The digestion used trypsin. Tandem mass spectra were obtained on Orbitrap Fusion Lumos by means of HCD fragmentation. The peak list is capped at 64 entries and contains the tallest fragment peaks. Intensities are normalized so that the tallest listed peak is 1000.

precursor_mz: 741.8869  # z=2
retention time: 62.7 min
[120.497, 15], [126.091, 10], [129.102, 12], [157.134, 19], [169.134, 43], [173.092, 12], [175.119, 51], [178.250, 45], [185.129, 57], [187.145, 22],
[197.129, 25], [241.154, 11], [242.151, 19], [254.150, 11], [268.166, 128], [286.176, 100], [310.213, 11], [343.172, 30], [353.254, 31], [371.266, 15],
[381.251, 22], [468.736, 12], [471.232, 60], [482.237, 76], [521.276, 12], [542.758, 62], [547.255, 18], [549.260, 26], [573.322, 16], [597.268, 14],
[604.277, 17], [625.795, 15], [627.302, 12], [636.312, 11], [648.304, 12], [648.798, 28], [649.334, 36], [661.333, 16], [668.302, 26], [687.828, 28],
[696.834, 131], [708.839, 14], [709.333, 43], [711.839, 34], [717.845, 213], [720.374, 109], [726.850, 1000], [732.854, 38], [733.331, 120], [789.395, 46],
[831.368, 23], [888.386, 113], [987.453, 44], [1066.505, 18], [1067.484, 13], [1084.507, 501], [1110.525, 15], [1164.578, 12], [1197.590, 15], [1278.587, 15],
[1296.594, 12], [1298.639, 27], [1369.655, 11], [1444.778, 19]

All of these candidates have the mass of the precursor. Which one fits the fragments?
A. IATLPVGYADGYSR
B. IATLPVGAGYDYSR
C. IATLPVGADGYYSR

Choice A (IATLPVGYADGYSR). Matched b and y ions stand at 13 for A, 11 for B and 11 for C.

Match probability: 99%
Fragment matches: 1084.507 y10; 268.166 b3-H2O; 888.386 y8; 286.176 b3; 482.237 y4; 542.758 y10++; 185.129 b2; 175.119 y1; 987.453 y9; 1298.639 y12; 668.302 y6; 831.368 y7; 381.251 b4-H2O; 157.134 a2; 1066.505 y10-H2O; 1197.590 y11; 597.268 y5; 1067.484 y10-NH3; 254.150 internal PVG; 310.213 internal LPV